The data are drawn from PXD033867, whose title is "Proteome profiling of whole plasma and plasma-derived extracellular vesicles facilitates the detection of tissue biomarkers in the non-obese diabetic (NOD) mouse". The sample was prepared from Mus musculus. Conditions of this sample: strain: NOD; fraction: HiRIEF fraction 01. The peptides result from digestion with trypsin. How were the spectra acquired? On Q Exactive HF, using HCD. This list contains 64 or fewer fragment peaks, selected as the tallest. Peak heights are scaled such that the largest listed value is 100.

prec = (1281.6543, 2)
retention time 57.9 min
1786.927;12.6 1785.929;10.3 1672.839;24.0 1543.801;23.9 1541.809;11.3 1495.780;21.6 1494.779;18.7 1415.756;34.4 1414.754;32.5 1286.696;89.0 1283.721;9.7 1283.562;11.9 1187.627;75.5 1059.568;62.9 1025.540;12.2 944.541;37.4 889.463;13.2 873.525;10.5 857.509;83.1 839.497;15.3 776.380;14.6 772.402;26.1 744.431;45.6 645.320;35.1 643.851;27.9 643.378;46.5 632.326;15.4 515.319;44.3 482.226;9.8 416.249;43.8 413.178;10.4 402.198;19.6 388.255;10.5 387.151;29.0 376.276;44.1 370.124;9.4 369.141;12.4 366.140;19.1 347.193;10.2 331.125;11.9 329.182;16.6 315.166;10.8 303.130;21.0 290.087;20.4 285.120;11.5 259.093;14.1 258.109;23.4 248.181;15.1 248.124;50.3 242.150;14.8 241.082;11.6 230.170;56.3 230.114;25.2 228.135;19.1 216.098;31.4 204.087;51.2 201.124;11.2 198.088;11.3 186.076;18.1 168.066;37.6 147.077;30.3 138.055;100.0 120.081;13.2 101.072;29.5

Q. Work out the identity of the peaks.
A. 147.077 is y1 +Q, 248.124 is y2 +T, 347.193 is y3 +V, 416.249 is b1 +[TMT6plex]-W, 515.319 is b2 +V, 643.378 is b3 +Q, 744.431 is b4 +T, 857.509 is b5 +L, 944.541 is b6 +S, 1059.568 is b7 +D, 1187.627 is b8 +Q, 1286.696 is b9 +V, 1414.754 is b10 +Q, 1543.801 is b11 +E, 1672.839 is b12 +E, 1785.929 is b13 +L, 230.114 is y2-H2O, 329.182 is y3-H2O, 839.497 is b5-H2O, 388.255 is a1, 198.088 is QS-H2O internal, 201.124 is LS internal, 216.098 is QS internal, 228.135 is VQ internal, 241.082 is EE-H2O internal, 242.150 is LQ internal, 258.109 is QE internal, 259.093 is EE internal, 285.120 is QSS-H2O internal, 303.130 is QSS internal, 315.166 is SQV internal, 331.125 is SDQ internal, 369.141 is QEE-H2O internal, 387.151 is QEE internal, 402.198 is SSQV internal, 101.072 is imm Q, 230.170 is intact tag, 1415.756 is b10+i, 1786.927 is b13+i

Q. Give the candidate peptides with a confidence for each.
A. [TMT6plex]-WVQTLSDQVQEELQSSQVTQ (high, 99%)

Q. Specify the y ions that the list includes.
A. y1, y2 and y3.

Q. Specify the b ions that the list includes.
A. b1, b2, b3, b4, b5, b6, b7, b8, b9, b10, b11, b12 and b13.

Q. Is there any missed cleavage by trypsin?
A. Zero.

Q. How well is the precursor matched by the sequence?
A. m/z calculated: 1281.6479. Resulting error: +5.0 ppm.